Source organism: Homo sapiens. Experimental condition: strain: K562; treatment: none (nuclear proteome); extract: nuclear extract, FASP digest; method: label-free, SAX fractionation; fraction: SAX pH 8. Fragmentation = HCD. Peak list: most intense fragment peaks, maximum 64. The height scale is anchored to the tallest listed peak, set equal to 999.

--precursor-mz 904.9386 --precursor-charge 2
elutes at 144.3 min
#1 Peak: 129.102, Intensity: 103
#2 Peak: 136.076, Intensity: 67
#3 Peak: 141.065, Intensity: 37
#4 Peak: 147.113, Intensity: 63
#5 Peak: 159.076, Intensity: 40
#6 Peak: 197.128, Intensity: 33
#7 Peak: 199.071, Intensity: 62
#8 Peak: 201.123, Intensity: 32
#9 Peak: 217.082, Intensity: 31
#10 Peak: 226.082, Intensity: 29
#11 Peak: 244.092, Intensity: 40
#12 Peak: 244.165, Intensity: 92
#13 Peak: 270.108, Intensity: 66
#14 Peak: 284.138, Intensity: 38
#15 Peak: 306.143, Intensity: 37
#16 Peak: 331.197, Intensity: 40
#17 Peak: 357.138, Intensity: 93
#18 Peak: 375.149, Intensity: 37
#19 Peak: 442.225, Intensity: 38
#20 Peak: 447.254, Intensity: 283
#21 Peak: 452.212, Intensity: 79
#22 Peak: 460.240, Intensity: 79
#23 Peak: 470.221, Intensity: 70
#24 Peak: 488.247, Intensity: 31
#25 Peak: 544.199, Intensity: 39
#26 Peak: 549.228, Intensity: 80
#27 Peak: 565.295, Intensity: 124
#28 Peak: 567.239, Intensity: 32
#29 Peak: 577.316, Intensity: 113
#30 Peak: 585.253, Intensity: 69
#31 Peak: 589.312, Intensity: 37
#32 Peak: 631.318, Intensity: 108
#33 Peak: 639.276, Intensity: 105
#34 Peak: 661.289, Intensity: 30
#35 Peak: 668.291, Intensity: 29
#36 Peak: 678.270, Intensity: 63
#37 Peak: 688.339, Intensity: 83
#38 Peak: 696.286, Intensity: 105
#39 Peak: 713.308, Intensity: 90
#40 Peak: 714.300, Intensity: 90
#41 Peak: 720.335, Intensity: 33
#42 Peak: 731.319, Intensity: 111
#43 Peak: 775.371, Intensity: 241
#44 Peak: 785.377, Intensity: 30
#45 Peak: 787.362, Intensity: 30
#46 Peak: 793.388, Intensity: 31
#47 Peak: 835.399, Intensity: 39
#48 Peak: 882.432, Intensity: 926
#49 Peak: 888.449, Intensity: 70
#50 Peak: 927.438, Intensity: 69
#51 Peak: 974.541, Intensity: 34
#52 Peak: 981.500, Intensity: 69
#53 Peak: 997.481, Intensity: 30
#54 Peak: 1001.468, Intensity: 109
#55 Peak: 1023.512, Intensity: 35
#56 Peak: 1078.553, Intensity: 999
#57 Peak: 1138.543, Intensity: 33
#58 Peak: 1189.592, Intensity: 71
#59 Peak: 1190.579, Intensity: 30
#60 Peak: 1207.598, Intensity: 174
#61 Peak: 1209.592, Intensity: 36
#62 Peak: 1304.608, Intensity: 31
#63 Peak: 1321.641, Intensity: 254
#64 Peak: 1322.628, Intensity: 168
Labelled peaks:
y1 +K 147.113
y2 +P 244.165
y3 +S 331.197
y5 +SF 565.295
y7 +GY 785.377
y8 +P 882.432
y9 +V 981.500
y10 +P 1078.553
y11 +E 1207.598
y12 +N 1321.641
b2 +GT 159.076
b4 +ES 375.149
b7 +LNE 731.319
b9 +PV 927.438
y1-H2O 129.102
y11-H2O 1189.592
y11-NH3 1190.579
y12-NH3 1304.608
b2-H2O 141.065
b3-H2O 270.108
b4-H2O 357.138
b5-H2O 470.221
b6-NH3 585.253
b7-H2O 713.308
internal PV 197.128
internal ES-H2O 199.071
internal SL 201.123
internal ES 217.082
internal NE-H2O 226.082
internal NE 244.092
internal PGYSFS 639.276
imm Y 136.076
Assignment: GTESLNEPVPGYSFSPK (confidence 0.99)
Formula: C81H121N19O28
Explained intensity: 64%
Bond coverage: 12 of 16
Protein: CWF19-like protein 1 (CWF19L1, Q69YN2)
Position in protein: 115-131
Species: Homo sapiens